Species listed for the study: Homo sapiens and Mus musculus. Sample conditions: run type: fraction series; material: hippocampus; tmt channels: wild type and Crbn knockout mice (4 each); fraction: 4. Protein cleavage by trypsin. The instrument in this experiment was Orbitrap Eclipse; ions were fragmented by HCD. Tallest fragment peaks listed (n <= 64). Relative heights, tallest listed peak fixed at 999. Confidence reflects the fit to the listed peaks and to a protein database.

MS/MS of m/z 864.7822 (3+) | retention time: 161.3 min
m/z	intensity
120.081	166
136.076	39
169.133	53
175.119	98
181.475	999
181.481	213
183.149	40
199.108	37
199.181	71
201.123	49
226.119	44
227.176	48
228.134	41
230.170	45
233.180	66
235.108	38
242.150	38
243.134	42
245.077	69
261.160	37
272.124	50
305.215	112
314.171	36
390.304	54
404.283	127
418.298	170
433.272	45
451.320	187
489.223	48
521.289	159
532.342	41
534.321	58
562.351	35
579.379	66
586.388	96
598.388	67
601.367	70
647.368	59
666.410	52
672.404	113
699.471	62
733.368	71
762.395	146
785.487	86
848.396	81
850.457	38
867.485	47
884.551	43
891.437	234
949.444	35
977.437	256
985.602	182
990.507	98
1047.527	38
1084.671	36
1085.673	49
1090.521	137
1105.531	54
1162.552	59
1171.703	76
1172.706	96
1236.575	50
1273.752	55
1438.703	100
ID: (tmtpro)-SEPDDELLFDFLNSSQK(tmtpro)
Estimated confidence: 99%
PTMs: a TMTpro tag on the N-terminus and a TMTpro tag on K17
Share of listed intensity explained: 24%
Bond coverage: 9 of 16
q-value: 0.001
Neutral mass: 2591.325 Da
Annotated peaks: Imm-F (120.081), cleaved tag (305.215), y1 (451.320), b2 (521.289), y2-17 (562.351), y2 (579.379), y3 (666.410), b4 (733.368), b5 (848.396), y5-17 (850.457), y5 (867.485), a6 (949.444), b6 (977.437), b7 (1090.521)